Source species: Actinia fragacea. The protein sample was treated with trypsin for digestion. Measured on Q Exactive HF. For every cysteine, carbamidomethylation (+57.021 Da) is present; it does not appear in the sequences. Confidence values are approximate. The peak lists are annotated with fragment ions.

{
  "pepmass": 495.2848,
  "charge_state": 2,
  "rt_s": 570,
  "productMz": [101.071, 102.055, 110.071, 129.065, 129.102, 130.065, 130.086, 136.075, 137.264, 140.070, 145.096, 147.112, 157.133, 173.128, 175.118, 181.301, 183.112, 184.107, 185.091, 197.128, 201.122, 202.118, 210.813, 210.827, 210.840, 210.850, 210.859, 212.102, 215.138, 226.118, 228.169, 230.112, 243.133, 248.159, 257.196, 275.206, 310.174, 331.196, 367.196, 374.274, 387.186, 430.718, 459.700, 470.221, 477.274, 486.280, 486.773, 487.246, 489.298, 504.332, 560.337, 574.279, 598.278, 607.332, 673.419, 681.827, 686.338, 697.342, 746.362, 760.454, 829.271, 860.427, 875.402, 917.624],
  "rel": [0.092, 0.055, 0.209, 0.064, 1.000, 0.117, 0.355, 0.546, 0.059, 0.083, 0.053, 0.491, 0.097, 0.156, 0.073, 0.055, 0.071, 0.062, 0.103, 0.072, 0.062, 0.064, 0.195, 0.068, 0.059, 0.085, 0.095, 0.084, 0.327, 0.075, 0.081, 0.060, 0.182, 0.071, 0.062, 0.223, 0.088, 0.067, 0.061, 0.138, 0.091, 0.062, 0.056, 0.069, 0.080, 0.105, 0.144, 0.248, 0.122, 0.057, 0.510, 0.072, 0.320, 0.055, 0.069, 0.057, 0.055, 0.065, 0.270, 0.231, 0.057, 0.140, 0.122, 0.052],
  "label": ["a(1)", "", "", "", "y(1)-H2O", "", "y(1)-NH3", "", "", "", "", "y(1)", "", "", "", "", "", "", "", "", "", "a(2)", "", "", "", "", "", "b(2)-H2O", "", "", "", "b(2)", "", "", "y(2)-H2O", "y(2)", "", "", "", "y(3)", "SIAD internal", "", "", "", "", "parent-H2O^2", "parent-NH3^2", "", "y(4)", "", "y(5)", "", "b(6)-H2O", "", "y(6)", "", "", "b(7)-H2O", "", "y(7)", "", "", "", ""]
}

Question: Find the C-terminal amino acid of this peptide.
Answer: K (lysine).

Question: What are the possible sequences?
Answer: QTSIADVKK
Est. probability: 99%

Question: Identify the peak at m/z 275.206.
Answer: The ion y(2) accounts for m/z 275.206: the last 2 residues (KK), charge 1+.

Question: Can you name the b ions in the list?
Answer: b2.

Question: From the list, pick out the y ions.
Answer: y1, y2, y3, y4, y5, y6 and y7.

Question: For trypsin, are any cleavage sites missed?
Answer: 1, located after K8.